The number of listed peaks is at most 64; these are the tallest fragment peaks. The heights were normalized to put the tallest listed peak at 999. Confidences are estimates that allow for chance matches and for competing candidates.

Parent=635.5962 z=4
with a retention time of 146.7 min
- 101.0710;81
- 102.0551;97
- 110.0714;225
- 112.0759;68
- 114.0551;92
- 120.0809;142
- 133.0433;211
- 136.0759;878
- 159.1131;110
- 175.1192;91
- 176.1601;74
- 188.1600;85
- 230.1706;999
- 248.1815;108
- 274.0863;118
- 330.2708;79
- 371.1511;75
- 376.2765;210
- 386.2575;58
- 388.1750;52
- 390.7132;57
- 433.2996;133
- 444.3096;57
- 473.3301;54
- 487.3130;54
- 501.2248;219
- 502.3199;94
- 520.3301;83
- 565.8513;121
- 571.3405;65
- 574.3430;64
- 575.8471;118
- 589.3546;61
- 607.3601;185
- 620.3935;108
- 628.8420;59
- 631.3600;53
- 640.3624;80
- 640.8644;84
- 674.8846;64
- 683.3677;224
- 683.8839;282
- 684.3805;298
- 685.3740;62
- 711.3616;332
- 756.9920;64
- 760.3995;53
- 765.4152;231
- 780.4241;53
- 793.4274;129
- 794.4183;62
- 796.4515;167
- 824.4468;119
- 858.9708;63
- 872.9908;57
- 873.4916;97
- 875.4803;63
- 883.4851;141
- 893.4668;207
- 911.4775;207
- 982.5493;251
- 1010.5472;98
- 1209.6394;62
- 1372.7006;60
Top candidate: (ac)-AC(cam)ARPLISVYSEK(tmt)GESSGK(tmt)
Estimated probability: 99%
Modifications: acetylation on the N-terminus, carbamidomethylation on C2, a TMT 6/10/11-plex tag on K13 and a TMT 6/10/11-plex tag on K19 | Chemical formula: C104[13C]8H185N27[15N]2O35S | Error: +1.5 ppm | Explained intensity: 73% | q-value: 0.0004 | Source protein: Large ribosomal subunit protein uL4 (Rpl4, Q9D8E6) | Stretches of unproven order: A3-R4, P5-L6, G14-E15
Explained peaks: 230.17 intact tag, 136.08 imm Y, 711.36 b6, 684.38 y9++ M+1, 683.88 y9++, 982.55 a9, 765.42 y10++, 683.37 a6, 501.22 b4, 133.04 imm C(cam), 376.28 y1, 911.48 b8, 893.47 b8-H2O, 607.36 y4, 796.45 a7, 883.49 a8, 433.30 y2, 793.43 y6, 824.45 b7, 274.09 b2, 575.85 y7++, 1010.55 b9, 102.06 imm E, 502.32 y3-H2O, 114.06 b1, 640.86 y8++ M+1, 520.33 y3, 640.36 y8++, 674.88 y9-H2O++, 574.34 SEK(tmt) internal, 589.35 y4-H2O, 631.36 y8-H2O++, 388.18 C(cam)AR internal

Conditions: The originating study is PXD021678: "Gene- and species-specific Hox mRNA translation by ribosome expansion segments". The biological material was derived from Mus musculus. Digestion was done with trypsin. Spectra from LTQ Orbitrap Elite, fragmentation method HCD.